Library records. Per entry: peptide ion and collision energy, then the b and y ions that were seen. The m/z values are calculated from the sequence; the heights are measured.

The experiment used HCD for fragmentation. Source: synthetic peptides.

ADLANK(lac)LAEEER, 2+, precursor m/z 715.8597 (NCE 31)
[
175.119/83.2 y(1)
187.071/19.8 b(2)
300.155/55.4 b(3)
304.162/76.7 y(2)
371.193/25.6 b(4)
433.204/17.6 y(3)
485.235/9.7 b(5)
562.247/37.7 y(4)
566.286/7.1 y(9)++
633.284/88.6 y(5)
685.352/16.8 b(6)
746.368/100.0 y(6)
798.436/5.5 b(7)
946.484/30.8 y(7)
998.515/1.2 b(9)
1060.527/86.2 y(8)
1131.564/34.7 y(9)
1244.648/4.5 y(10)
]

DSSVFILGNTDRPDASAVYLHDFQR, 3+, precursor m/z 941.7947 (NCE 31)
[
175.119/59.3 y(1)
203.066/2.9 b(2)
283.140/17.0 y(4)++
290.098/41.6 b(3)
303.178/6.4 y(2)
389.167/46.9 b(4)
450.246/27.4 y(3)
489.743/5.0 y(7)++
536.235/39.8 b(5)
539.277/5.5 y(8)++
565.273/11.8 y(4)
574.796/5.3 y(9)++
618.312/18.2 y(10)++
649.319/27.3 b(6)
702.332/30.3 y(5)
759.365/34.2 b(14)++
759.870/3.4 y(13)++
762.403/6.6 b(7)
815.416/11.7 y(6)
837.921/15.1 y(14)++
933.468/5.0 b(9)
945.958/1.7 y(16)++
978.479/38.5 y(7)
1002.980/5.7 y(17)++
1031.490/100.0 y(18)++
1034.515/1.1 b(10)
1061.526/2.6 b(20)++
1077.548/7.2 y(8)
1088.032/65.5 y(19)++
1144.575/20.3 y(20)++
1148.585/8.5 y(9)
1187.569/3.6 b(22)++
1218.109/69.0 y(21)++
1235.617/4.6 y(10)
1267.643/3.6 y(22)++
1306.654/23.4 y(11)
1354.675/2.4 y(24)++
1517.723/2.4 b(14)
]

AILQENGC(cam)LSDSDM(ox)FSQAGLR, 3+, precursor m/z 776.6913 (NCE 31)
[
175.119/45.4 y(1)
185.128/69.4 b(2)
288.203/13.0 y(2)
298.213/28.0 b(3)
345.224/41.5 y(3)
389.714/3.8 y(7)++
416.262/39.6 y(4)
426.271/12.6 b(4)
463.232/10.7 y(8)++
520.745/0.8 y(9)++
544.320/30.1 y(5)
555.314/9.9 b(5)
564.261/1.4 y(10)++
631.352/100.0 y(6)
669.357/3.3 b(6)
726.378/6.0 b(7)
778.421/63.4 y(7)
801.848/4.0 y(14)++
830.359/0.6 y(15)++
925.456/14.4 y(8)
1040.483/9.7 y(9)
1127.515/12.2 y(10)
1242.542/11.4 y(11)
1329.574/13.3 y(12)
1442.658/0.9 y(13)
1773.753/0.4 y(16)
]